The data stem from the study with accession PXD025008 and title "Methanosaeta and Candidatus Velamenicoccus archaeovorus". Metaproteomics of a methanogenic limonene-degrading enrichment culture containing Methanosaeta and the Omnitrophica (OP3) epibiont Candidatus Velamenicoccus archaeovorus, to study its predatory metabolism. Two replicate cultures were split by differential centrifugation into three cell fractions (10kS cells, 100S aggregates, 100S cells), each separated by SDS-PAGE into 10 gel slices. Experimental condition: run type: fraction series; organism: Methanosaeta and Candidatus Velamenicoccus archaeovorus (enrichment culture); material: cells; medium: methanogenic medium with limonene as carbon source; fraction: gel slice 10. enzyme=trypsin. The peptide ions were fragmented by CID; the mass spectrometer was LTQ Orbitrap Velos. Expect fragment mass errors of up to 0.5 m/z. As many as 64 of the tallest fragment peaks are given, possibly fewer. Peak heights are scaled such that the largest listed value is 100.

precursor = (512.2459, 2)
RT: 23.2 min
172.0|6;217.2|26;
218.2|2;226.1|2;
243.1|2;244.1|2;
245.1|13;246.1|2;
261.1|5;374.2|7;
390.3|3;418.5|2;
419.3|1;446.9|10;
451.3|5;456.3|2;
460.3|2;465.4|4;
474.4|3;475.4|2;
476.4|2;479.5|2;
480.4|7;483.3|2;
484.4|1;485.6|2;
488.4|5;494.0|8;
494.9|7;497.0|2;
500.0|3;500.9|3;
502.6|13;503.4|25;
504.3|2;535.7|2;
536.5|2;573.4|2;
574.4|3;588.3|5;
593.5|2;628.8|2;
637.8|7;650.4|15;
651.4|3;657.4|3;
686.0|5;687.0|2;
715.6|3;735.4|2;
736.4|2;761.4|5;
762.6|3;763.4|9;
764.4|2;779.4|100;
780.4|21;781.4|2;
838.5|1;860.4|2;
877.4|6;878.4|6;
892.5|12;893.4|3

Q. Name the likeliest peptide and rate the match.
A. MIEM[+15.9949]ELNK, confident, 99%

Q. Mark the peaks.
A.
m/z 779.4: y(6)
m/z 217.2: a(2)
m/z 780.4: y(6) M+1
m/z 650.4: y(5) or b(5)
m/z 245.1: b(2)
m/z 892.5: y(7)
m/z 446.9: y(7)++
m/z 763.4: b(6)
m/z 877.4: b(7)
m/z 261.1: y(2)
m/z 761.4: y(6)-H2O
m/z 390.3: y(6)++
m/z 893.4: y(7) M+1
m/z 764.4: b(6) M+1
m/z 244.1: y(2)-NH3

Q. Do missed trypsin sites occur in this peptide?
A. There are none.

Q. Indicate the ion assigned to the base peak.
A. That peak, m/z 779.4, is y(6): the last 6 residues (EMELNK), charge 1+.

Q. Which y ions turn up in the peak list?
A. y2, y6 and y7.